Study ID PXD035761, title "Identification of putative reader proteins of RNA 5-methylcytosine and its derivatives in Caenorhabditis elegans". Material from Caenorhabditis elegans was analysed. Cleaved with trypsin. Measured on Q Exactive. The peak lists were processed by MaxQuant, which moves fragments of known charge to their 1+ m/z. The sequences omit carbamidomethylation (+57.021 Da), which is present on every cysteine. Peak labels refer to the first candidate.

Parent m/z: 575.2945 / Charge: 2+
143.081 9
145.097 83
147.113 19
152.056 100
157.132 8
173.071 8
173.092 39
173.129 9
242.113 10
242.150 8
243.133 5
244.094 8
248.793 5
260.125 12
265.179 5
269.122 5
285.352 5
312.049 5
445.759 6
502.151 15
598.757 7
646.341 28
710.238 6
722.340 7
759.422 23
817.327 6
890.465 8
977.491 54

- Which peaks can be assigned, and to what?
  145.097 a2
147.113 y1
173.092 b2
242.113 b3-18
242.150 internal QL
243.133 internal IE
260.125 b3
646.341 y5
759.422 y6
890.465 y7
977.491 y8

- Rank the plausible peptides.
  TASMIEEQLK, probability 99%